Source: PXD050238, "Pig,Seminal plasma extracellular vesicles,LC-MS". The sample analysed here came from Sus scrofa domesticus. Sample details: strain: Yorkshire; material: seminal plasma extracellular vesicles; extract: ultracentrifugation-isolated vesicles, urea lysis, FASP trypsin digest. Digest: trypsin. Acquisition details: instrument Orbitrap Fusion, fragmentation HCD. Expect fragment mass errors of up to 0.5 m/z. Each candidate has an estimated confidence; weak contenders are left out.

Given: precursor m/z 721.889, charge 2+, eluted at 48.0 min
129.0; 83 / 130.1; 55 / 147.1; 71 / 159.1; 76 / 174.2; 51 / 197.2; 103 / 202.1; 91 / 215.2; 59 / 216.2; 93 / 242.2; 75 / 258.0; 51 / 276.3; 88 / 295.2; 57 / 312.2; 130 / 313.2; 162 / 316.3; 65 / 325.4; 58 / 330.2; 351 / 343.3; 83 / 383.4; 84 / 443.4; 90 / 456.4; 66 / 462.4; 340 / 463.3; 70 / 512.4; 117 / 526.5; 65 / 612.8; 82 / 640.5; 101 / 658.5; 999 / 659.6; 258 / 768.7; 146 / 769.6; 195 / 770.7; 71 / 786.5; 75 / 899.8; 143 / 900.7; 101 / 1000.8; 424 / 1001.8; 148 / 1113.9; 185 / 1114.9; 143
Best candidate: NSQLTLQPVWEK
P(correct): 99%
Other contenders: n/a
Mods: none | Backbone bonds with an ion: 9 of 11
Peak annotations:
y1 147.1
imm W 159.1
a2 174.2
b2 202.1
y2 276.3
b3-H2O 312.2
b3-NH3 313.2
b3 330.2
b4 443.4
y3 462.4
y3 13C 463.3
b5-H2O 526.5
b6-NH3 or y5-H2O 640.5
y5 658.5
y5 13C 659.6
y6-H2O or b7-NH3 768.7
y6-NH3 769.6
y6-NH3 13C 770.7
y6 786.5
y7 899.8
y7 13C 900.7
y8 1000.8
y8 13C 1001.8
y9 1113.9
y9 13C 1114.9